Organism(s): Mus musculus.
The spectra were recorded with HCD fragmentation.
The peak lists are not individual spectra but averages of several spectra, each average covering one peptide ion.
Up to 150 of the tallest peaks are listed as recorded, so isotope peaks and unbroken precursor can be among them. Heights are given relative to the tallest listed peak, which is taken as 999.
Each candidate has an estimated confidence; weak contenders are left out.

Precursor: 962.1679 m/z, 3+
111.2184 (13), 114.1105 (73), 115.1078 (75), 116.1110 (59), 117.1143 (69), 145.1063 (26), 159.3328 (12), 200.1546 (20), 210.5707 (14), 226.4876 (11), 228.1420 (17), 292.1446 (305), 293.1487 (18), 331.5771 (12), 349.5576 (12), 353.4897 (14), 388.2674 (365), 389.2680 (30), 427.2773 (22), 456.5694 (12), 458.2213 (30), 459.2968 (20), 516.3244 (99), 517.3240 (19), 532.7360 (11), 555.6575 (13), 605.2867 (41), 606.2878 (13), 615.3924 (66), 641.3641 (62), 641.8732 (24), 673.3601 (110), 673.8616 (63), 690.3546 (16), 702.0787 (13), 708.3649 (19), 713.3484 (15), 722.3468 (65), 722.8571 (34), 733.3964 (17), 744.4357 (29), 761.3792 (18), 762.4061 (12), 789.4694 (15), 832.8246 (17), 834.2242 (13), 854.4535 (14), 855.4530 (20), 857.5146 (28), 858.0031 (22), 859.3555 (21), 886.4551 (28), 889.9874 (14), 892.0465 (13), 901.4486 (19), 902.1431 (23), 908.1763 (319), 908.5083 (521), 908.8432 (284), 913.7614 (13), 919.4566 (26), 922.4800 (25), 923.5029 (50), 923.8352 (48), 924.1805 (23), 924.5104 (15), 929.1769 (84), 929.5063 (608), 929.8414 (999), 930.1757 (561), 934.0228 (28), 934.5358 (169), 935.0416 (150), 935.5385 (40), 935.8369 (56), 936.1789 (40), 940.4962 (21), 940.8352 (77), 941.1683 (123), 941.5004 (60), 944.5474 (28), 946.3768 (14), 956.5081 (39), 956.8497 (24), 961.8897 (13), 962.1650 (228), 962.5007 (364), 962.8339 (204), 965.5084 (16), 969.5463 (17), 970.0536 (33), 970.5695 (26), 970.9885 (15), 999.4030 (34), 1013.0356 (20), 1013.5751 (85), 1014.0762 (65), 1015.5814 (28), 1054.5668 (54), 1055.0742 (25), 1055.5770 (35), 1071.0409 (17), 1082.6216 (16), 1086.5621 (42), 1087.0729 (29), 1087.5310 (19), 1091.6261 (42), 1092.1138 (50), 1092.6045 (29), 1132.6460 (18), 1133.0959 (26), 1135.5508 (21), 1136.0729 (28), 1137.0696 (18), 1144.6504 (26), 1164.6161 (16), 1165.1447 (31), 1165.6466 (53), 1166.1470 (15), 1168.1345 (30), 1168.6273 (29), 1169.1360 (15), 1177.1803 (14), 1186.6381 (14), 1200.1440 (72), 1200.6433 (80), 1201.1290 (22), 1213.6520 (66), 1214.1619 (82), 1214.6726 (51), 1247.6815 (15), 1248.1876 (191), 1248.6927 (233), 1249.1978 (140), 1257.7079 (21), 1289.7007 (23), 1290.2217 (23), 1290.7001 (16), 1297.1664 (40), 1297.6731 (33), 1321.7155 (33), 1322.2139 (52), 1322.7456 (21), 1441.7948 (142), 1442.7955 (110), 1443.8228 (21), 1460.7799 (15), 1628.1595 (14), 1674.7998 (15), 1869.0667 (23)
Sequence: (itraq4)-M(ox)PS(ph)FGVSAPGK(itraq4)PSLEASLEVGAPK(itraq4)
Certainty: confident
Calculated mass: 2883.4819 Da
Intensity explained: 73%
Stretches of unproven order: P2-S3, G5-V6, P9-K11, P12-S13, P23-K24
Annotation: y2 +PK(itraq4) at 388.2674 | y3 +A at 459.2968 | y4 +G at 516.3244 | y5 +V at 615.3924 | y6 +E at 744.4357 | y7 +L at 857.5146 | y8 +S at 944.5474 | y9 +A at 1015.5814 | y10 +E at 1144.6504 | y11 +L at 1257.7079 | y13 +PS at 1441.7948 | y16^2+ +PGK(itraq4) at 934.5358 | y17^2+ +A at 970.0536 | y18^2+ +S at 1013.5751 | y20^2+ +GV at 1091.6261 | y21^2+ +F at 1165.1447 | y23^2+ +PS(ph) at 1297.1664 | b1 +(itraq4)-M(ox) at 292.1446 | b6 at 859.3555 | b7 +S at 946.3768 | b11^2+ at 722.3468 | b16^2+ at 970.9885 | b18^2+ +SL at 1071.0409 | b19^2+ +E at 1135.5508 | y19-NH3^2+ at 1054.5668 | y20-H2O^2+ at 1082.6216 | y23-H3PO4^2+ at 1248.1876 | b3-H3PO4 at 458.2213 | b4-H3PO4 at 605.2867 | b6-H3PO4 at 761.3792 | b8-H3PO4 at 919.4566 | b8-H2O at 999.4030 | b11-H3PO4^2+ at 673.3601 | b11-H2O^2+ at 713.3484 | b15-H3PO4^2+ at 886.4551 | b17-H3PO4^2+ at 965.5084 | b19-H3PO4^2+ at 1086.5621 | b20-H3PO4^2+ at 1136.0729 | b21-H3PO4^2+ at 1164.6161 | b22-H3PO4^2+ at 1200.1440 | precursor-H3PO4^3+ at 929.5063 | precursor-CH4SO^3+ at 940.8352 | precursor-NH3^3+ at 956.5081 | precursor^3+ at 962.1650 | internal PGK(itraq4) at 427.2773 | whole tag at 145.1063 | reporter at 114.1105 | reporter at 115.1078 | reporter at 116.1110 | reporter at 117.1143 | b1 isotope at 293.1487 | y2 isotope at 389.2680 | y4 isotope at 517.3240 | b4-H3PO4 isotope at 606.2878 | b11-H3PO4^2+ isotope at 673.8616 | b11^2+ isotope at 722.8571 | precursor-H3PO4^3+ isotope at 929.8414 | precursor-H3PO4^3+ 2nd isotope at 930.1757 | y16^2+ isotope at 935.0416 | y16^2+ 2nd isotope at 935.5385 | precursor-CH4SO^3+ isotope at 941.1683 | precursor-CH4SO^3+ 2nd isotope at 941.5004 | precursor-NH3^3+ isotope at 956.8497 | precursor^3+ isotope at 962.5007 | precursor^3+ 2nd isotope at 962.8339 | y17^2+ isotope at 970.5695 | y18^2+ isotope at 1014.0762 | y19-NH3^2+ isotope at 1055.0742 | y19-NH3^2+ 2nd isotope at 1055.5770 | b19-H3PO4^2+ isotope at 1087.0729 | y20^2+ isotope at 1092.1138 | y20^2+ 2nd isotope at 1092.6045 | y21^2+ isotope at 1165.6466 | y21^2+ 2nd isotope at 1166.1470 | b22-H3PO4^2+ isotope at 1200.6433 | b22-H3PO4^2+ 2nd isotope at 1201.1290 | y23-H3PO4^2+ isotope at 1248.6927 | y23-H3PO4^2+ 2nd isotope at 1249.1978 | y23^2+ isotope at 1297.6731 | y13 isotope at 1442.7955 | y13 2nd isotope at 1443.8228